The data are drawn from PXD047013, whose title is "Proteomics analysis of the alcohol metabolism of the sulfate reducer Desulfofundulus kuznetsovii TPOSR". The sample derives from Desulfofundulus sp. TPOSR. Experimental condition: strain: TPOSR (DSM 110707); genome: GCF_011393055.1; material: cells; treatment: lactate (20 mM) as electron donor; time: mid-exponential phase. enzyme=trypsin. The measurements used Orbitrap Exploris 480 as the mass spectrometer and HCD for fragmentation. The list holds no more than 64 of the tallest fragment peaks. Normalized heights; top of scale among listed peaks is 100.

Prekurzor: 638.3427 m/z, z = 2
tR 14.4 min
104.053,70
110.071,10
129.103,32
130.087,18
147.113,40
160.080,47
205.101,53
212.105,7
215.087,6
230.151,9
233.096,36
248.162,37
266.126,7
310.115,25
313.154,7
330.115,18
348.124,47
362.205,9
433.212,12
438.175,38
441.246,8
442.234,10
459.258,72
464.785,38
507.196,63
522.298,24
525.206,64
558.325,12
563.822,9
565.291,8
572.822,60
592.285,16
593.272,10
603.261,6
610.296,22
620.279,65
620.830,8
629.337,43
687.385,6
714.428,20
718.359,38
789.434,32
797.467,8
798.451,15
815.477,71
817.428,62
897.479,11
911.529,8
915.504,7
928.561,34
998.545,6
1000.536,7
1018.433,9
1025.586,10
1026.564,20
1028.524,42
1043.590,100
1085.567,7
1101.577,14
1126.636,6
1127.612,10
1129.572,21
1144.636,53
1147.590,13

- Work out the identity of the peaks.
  {"104.053": "M immonium", "129.103": "y1-H2O", "130.087": "y1-NH3", "147.113": "y1", "205.101": "a2", "212.105": "int PN", "215.087": "b2-H2O", "230.151": "y2-H2O", "233.096": "b2", "248.162": "y2", "313.154": "int PNT", "330.115": "b3-H2O", "348.124": "b3", "362.205": "y3", "441.246": "y4-H2O", "442.234": "y4-NH3", "459.258": "y4", "464.785": "y8++", "522.298": "y9++", "558.325": "y5", "563.822": "y10-H2O++", "565.291": "b10++", "572.822": "y10++", "629.337": "parent-H2O++", "714.428": "y6", "718.359": "b6", "789.434": "a7", "797.467": "y7-H2O", "798.451": "y7-NH3", "815.477": "y7", "817.428": "b7", "911.529": "y8-NH3", "928.561": "y8", "1025.586": "y9-H2O", "1026.564": "y9-NH3", "1028.524": "b9", "1043.590": "y9", "1101.577": "a10", "1126.636": "y10-H2O", "1127.612": "y10-NH3", "1129.572": "b10", "1144.636": "y10"}

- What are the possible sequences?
  MTDITRVPNTK
Reliability: very high, 99%

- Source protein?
  Chemotaxis protein CheW (GFC01_15030, A0A6N7IUG5, Desulfofundulus thermobenzoicus), residues 30 to 40 (other genes whose proteins hold it: 1).

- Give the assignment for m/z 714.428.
  m/z 714.428 is identified as y6, representing the last 6 residues (RVPNTK), charge 1+.

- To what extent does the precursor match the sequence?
  By calculation the m/z is 638.3399, which means an error of +4.4 ppm.

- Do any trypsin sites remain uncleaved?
  1 left uncut: after R6.